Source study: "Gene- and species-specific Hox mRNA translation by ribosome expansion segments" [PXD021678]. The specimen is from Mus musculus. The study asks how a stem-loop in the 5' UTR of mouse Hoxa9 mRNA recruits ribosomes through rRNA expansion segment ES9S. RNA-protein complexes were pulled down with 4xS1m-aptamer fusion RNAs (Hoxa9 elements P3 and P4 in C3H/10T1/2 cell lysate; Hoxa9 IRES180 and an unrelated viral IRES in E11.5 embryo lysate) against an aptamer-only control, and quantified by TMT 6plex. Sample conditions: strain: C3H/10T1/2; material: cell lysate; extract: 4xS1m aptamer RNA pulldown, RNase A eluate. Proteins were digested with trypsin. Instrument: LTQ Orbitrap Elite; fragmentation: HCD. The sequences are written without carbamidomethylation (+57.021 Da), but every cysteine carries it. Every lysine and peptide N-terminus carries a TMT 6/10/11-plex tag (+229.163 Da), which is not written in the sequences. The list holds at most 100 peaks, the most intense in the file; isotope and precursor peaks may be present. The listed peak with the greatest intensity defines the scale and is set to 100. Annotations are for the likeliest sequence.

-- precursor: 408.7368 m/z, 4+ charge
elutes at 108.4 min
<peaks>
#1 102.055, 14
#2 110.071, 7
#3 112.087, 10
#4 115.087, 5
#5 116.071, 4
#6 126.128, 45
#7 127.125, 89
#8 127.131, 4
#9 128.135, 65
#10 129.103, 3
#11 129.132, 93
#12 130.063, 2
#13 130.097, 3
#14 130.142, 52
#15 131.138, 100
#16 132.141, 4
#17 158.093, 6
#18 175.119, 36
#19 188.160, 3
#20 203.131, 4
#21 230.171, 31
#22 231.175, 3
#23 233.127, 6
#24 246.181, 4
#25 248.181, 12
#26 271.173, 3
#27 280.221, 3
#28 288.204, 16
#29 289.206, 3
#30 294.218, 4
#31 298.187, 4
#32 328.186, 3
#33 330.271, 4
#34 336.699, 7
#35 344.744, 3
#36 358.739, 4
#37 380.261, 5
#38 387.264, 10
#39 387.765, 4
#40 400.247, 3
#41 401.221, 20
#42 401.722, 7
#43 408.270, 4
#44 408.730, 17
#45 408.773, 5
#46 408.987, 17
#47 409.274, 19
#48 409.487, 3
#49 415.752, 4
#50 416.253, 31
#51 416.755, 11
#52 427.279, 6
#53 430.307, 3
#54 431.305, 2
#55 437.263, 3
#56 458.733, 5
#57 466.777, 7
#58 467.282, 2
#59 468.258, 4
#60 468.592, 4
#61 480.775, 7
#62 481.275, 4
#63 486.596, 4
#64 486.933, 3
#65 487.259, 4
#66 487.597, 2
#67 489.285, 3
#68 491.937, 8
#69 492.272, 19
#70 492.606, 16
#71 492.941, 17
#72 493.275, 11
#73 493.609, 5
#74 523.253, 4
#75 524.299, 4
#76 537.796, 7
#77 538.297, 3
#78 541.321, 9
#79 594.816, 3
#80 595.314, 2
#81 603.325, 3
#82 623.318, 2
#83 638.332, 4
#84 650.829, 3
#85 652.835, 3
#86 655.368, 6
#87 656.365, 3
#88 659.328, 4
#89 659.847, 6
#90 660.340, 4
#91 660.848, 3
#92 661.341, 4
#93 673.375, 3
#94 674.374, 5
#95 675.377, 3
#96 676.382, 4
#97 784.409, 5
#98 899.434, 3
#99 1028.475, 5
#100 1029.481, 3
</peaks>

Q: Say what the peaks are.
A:
175.119	y1
288.204	y2
336.699	y5(2+)
401.221	y6(2+)
458.733	y7(2+)
523.253	y8(2+)
294.218	b1(2+)
358.739	b2(2+)
416.253	b3(2+)
480.775	b4(2+)
537.796	b5(2+)
594.816	b6(2+)
158.093	y1-17
427.279	y3-17
541.321	y4-17
655.368	y5-17
328.186	y5-17(2+)
784.409	y6-17
899.434	y7-17
1028.475	y8-17
102.055	imm E
112.087	imm R-17
230.171	intact tag
126.128	reporter
127.125	reporter
127.131	reporter
128.135	reporter
129.132	reporter
130.142	reporter
131.138	reporter
132.141	reporter iso1
231.175	intact tag iso1
289.206	y2 iso1
401.722	y6(2+) iso1
416.755	b3(2+) iso1
481.275	b4(2+) iso1
538.297	b5(2+) iso1
595.314	b6(2+) iso1
1029.481	y8-17 iso1

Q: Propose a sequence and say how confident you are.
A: {"KEDENNRLR": "99%"}

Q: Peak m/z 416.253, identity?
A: Peak at m/z 416.253, assigned b3(2+): the first 3 residues (KED), charge 2+.